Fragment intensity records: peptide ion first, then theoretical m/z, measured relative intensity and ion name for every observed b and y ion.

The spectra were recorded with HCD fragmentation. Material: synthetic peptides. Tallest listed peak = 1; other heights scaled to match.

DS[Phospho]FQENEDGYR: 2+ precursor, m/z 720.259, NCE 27
[175.119]=0.130 y1
[395.204]=0.220 y3
[505.712]=0.040 y8 2+
[510.231]=0.250 y4
[639.273]=0.220 y5
[662.746]=0.450 y10 2+
[753.316]=0.610 y6
[882.359]=1.000 y7
[1010.417]=0.670 y8
[1157.486]=0.040 y9

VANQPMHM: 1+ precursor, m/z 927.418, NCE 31
[171.113]=0.040 b2
[285.156]=0.100 b3
[287.117]=0.850 y2
[413.214]=0.220 b4
[418.158]=0.110 y3
[510.267]=0.070 b5
[515.211]=1.000 y4
[641.308]=0.110 b6
[757.312]=0.070 y6
[778.366]=0.250 b7

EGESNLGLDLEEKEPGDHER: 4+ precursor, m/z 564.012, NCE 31
[175.119]=0.090 y1
[187.071]=0.120 b2
[221.114]=0.050 y3 2+
[278.627]=0.020 y4 2+
[304.162]=0.050 y2
[307.138]=0.020 y5 2+
[316.114]=0.030 b3
[323.158]=0.020 y8 3+
[355.664]=0.540 y6 2+
[409.186]=0.010 y10 3+
[420.186]=0.020 y7 2+
[441.220]=0.300 y3
[446.881]=0.150 y11 3+
[484.233]=0.170 y8 2+
[485.223]=0.220 y12 3+
[517.189]=0.040 b5
[522.918]=0.210 y13 3+
[541.925]=0.490 y14 3+
[548.755]=0.230 y9 2+
[556.247]=0.050 y4
[579.620]=0.180 y15 3+
[613.269]=0.550 y5
[617.634]=0.010 y16 3+
[646.645]=0.010 y17 3+
[669.818]=0.430 y11 2+
[687.294]=0.030 b7
[710.322]=0.850 y6
[727.331]=1.000 y12 2+
[783.873]=0.240 y13 2+
[812.384]=0.820 y14 2+
[839.364]=0.210 y7
[868.926]=0.150 y15 2+
[925.948]=0.020 y16 2+
[967.459]=0.080 y8
[969.464]=0.030 y17 2+
[1096.502]=0.050 y9
[1225.544]=0.020 y10

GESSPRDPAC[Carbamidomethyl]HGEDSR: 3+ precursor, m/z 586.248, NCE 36
[175.119]=0.070 y1
[187.071]=0.190 b2
[262.151]=1.000 y2
[274.103]=0.030 b3
[350.654]=0.200 y6 2+
[377.178]=0.080 y3
[430.669]=0.130 y7 2+
[466.188]=0.070 y8 2+
[506.221]=0.070 y4
[514.714]=0.390 y9 2+
[563.242]=0.610 y5
[572.228]=0.020 y10 2+
[597.751]=0.030 b11 2+
[614.289]=0.030 b6
[626.262]=0.020 b12 2+
[650.278]=0.010 y11 2+
[690.784]=0.040 b13 2+
[698.805]=0.160 y12 2+
[700.301]=0.320 y6
[729.316]=0.700 b7
[742.321]=0.080 y13 2+
[748.297]=0.090 b14 2+
[785.837]=0.280 y14 2+
[860.332]=0.170 y7
[897.406]=0.190 b9
[931.369]=0.060 y8
[1028.421]=0.090 y9
[1057.437]=0.170 b10

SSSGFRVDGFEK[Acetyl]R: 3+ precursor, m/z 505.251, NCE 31
[175.071]=0.100 b2
[175.119]=0.030 y1
[311.171]=0.020 y4 2+
[345.224]=0.090 y2
[474.267]=0.060 y3
[524.780]=0.030 y8 2+
[598.315]=0.080 y9 2+
[621.336]=0.020 y4
[626.825]=0.330 y10 2+
[670.341]=1.000 y11 2+
[678.357]=0.100 y5
[713.857]=0.200 y12 2+
[793.384]=0.030 y6
[892.452]=0.020 y7

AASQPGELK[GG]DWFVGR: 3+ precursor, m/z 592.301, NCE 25
[143.081]=0.080 b2
[230.114]=0.030 b3
[232.140]=0.030 y2
[331.209]=0.050 y3
[358.172]=0.040 b4
[478.277]=0.090 y4
[511.264]=0.030 y7 2+
[512.246]=0.020 b6
[567.806]=0.030 y8 2+
[641.289]=0.010 b7
[660.838]=0.020 y10 2+
[664.357]=0.060 y5
[709.365]=1.000 y11 2+
[754.373]=0.050 b8
[779.383]=0.090 y6
[816.910]=0.110 y13 2+
[852.429]=0.020 y14 2+
[1021.521]=0.010 y7
[1417.722]=0.020 y11

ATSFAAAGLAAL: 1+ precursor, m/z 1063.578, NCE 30
[173.092]=0.139 b2
[203.139]=0.125 y2
[274.176]=0.194 y3
[407.193]=0.333 b4
[478.230]=0.625 b5
[549.267]=0.847 b6
[620.304]=0.597 b7
[677.325]=1.000 b8
[790.409]=0.889 b9
[861.446]=0.458 b10

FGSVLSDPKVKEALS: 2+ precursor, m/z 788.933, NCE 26
[106.050]=0.010 y1
[205.097]=0.140 b2
[219.134]=0.130 y2
[290.171]=0.020 y3
[292.129]=0.420 b3
[391.198]=0.310 b4
[419.214]=0.060 y4
[436.266]=0.030 y8 2+
[504.282]=0.240 b5
[537.295]=0.040 y10 2+
[547.309]=0.180 y5
[579.830]=0.010 b11 2+
[591.314]=0.070 b6
[593.838]=0.160 y11 2+
[643.372]=0.110 y12 2+
[644.351]=0.160 b12 2+
[646.377]=0.060 y6
[679.869]=0.550 b13 2+
[686.888]=0.170 y13 2+
[706.341]=0.450 b7
[715.398]=0.130 y14 2+
[736.411]=1.000 b14 2+
[774.472]=0.020 y7
[803.393]=0.010 b8
[871.525]=0.870 y8
[931.488]=0.020 b9
[986.552]=0.120 y9
[1030.557]=0.120 b10
[1073.584]=0.340 y10
[1158.652]=0.060 b11
[1186.668]=0.220 y11
[1285.736]=0.020 y12
[1287.694]=0.050 b12
[1358.731]=0.050 b13
[1372.768]=0.010 y13

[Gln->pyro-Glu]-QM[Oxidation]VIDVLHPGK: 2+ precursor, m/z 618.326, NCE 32
[147.113]=0.070 y1
[204.134]=0.100 y2
[259.075]=0.910 b2
[301.187]=1.000 y3
[358.143]=0.890 b3
[383.216]=0.020 y7 2+
[438.246]=0.260 y4
[439.758]=0.090 y8 2+
[471.227]=0.180 b4
[489.293]=0.060 y9 2+
[551.330]=0.220 y5
[586.254]=0.290 b5
[650.398]=0.260 y6
[685.323]=0.150 b6
[765.425]=0.920 y7
[798.407]=0.020 b7
[878.509]=0.370 y8
[935.466]=0.080 b8
[977.578]=0.110 y9

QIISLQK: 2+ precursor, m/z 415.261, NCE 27
[147.113]=0.100 y1
[242.150]=0.020 b2
[294.689]=0.140 y5 2+
[388.255]=0.060 y3
[442.266]=0.020 b4
[475.287]=1.000 y4
[588.372]=0.560 y5
[701.456]=0.030 y6

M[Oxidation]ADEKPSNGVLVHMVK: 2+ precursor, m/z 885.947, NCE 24
[219.080]=0.116 b2
[334.107]=0.130 b3
[377.222]=0.116 y3
[463.149]=0.362 b4
[514.281]=0.362 y4
[591.244]=0.275 b5
[654.876]=0.159 y12 2+
[697.840]=0.275 b13 2+
[719.398]=0.348 y13 2+
[726.433]=0.101 y6
[763.361]=0.362 b14 2+
[776.911]=0.130 y14 2+
[812.895]=0.261 b15 2+
[1180.651]=1.000 y11
[1257.614]=0.174 b12

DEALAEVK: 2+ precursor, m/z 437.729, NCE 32
[147.113]=0.230 y1
[245.077]=1.000 b2
[246.181]=0.580 y2
[280.176]=0.030 y5 2+
[316.114]=0.240 b3
[375.224]=0.130 y3
[429.198]=0.010 b4
[446.261]=0.520 y4
[559.345]=0.370 y5
[630.382]=0.720 y6

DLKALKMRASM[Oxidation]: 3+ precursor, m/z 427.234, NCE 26
[166.053]=0.110 y1
[229.118]=0.080 b2
[253.085]=0.030 y2
[306.136]=0.030 y5 2+
[335.218]=0.010 b6 2+
[357.213]=0.020 b3
[370.183]=0.070 y6 2+
[400.739]=0.020 b7 2+
[426.725]=0.060 y7 2+
[428.250]=0.120 b4
[462.244]=0.430 y8 2+
[478.789]=0.030 b8 2+
[480.223]=0.070 y4
[514.308]=0.030 b9 2+
[526.291]=1.000 y9 2+
[541.334]=0.090 b5
[557.824]=0.140 b10 2+
[582.833]=0.070 y10 2+
[611.264]=0.270 y5
[669.429]=0.010 b6
[739.359]=0.050 y6
[852.443]=0.020 y7
[923.480]=0.020 y8